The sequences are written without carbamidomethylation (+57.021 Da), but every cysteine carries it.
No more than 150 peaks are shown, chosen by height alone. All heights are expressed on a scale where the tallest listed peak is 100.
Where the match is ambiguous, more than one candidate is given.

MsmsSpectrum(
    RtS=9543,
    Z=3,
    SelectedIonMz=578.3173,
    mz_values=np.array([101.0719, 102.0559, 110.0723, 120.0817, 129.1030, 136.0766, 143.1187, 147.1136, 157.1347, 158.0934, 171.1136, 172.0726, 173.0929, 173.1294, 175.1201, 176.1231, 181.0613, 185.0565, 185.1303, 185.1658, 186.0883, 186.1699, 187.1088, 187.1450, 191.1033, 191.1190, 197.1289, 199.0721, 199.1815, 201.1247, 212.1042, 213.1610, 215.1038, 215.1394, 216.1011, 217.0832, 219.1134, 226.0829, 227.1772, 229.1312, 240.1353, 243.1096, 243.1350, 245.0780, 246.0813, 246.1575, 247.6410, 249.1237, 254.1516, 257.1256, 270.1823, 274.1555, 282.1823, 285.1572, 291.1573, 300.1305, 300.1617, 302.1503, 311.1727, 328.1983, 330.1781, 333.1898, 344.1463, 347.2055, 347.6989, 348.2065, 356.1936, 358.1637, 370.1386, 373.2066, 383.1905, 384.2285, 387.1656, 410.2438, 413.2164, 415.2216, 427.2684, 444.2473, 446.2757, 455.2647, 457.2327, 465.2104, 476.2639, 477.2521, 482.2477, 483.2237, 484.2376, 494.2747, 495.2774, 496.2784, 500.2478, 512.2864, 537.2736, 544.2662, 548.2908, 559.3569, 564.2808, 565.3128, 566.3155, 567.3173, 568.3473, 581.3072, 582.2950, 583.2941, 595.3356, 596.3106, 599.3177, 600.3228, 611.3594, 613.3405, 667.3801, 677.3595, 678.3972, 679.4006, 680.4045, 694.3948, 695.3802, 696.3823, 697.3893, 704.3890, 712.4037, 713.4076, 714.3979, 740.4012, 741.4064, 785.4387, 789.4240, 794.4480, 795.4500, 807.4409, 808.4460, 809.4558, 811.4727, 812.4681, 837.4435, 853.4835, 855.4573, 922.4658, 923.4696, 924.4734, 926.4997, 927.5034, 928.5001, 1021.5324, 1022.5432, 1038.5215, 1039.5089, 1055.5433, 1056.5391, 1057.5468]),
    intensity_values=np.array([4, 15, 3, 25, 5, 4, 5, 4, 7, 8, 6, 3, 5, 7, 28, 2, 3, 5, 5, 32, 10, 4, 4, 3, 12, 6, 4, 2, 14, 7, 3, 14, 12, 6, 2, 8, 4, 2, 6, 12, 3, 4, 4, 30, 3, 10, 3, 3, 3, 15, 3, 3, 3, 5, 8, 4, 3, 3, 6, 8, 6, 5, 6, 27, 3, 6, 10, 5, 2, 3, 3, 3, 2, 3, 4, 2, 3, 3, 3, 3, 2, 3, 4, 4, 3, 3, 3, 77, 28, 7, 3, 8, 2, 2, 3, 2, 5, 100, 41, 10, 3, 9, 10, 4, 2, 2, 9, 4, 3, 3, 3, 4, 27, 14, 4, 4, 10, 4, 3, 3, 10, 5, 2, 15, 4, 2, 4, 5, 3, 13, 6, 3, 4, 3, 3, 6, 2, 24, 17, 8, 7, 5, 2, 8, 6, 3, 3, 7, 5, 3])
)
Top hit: VIGNQSLVN(+0.98)ELAFTAR (99%)
Modified residues: deamidation on N9; Calculated monoisotopic mass: 1731.9155 Da; Precursor mass error: +8.4 ppm; Intensity explained: 77%; Cleavages seen: 14 of 15; Order taken from the database: V1-I2
Ions assigned:
101.0719 Q immonium
102.0559 E immonium
120.0817 F immonium
143.1187 internal IG-CO
157.1347 internal LA-CO
158.0934 y1-NH3
171.1136 internal IG
172.0726 internal GN
173.0929 internal TA
173.1294 internal SL-CO
175.1201 y1
176.1231 y1 iso1
185.1303 internal LA
185.1658 a2
186.1699 a2 iso1
187.1088 internal VN(+0.98)-CO
191.1190 internal AF-CO
201.1247 internal SL
213.1610 b2
215.1038 internal VN(+0.98)
215.1394 internal EL-CO
216.1011 internal QS
217.0832 internal N(+0.98)E-CO
219.1134 internal AF
229.1312 y2-NH3
243.1096 internal NQ
243.1350 internal EL
245.0780 internal N(+0.98)E
246.0813 internal N(+0.98)E iso1
246.1575 y2
247.6410 y4²⁺
249.1237 internal FT
270.1823 b3
274.1555 y5-H2O²⁺
285.1572 internal IGN
300.1305 internal GNQ
330.1781 y3-NH3
344.1463 internal VN(+0.98)E
347.2055 y3
348.2065 y3 iso1
358.1637 internal N(+0.98)EL
384.2285 b4
387.1656 internal GNQS
413.2164 internal IGNQ
415.2216 internal SLVN(+0.98)
457.2327 internal LVN(+0.98)E
476.2639 y4-H2O
477.2521 y4-NH3
494.2747 y4
495.2774 y4 iso1
496.2784 y4 iso2
512.2864 b5
548.2908 y5-NH3
565.3128 y5
566.3155 y5 iso1
567.3173 y5 iso2
581.3072 b6-H2O
582.2950 b6-NH3
583.2941 b6-NH3 iso1
599.3177 b6
600.3228 b6 iso1
678.3972 y6
679.4006 y6 iso1
680.4045 y6 iso2
694.3948 b7-H2O
695.3802 b7-NH3
696.3823 b7-NH3 iso1
697.3893 b7-NH3 iso2
712.4037 b7
713.4076 b7 iso1
789.4240 y7-H2O
794.4480 b8-NH3
795.4500 b8-NH3 iso1
807.4409 y7
808.4460 y7 iso1
809.4558 y7 iso2
811.4727 b8
922.4658 y8
923.4696 y8 iso1
924.4734 y8 iso2
926.4997 b9
927.5034 b9 iso1
928.5001 b9 iso2
1021.5324 y9
1022.5432 y9 iso1
1038.5215 b10-NH3
1055.5433 b10
1056.5391 b10 iso1
1057.5468 b10 iso2

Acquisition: Origin (species): Homo sapiens. Sample details: method: Q Exactive, LC-MS/MS. Enzymatic digestion was performed using trypsin. Fragmentation was carried out by HCD.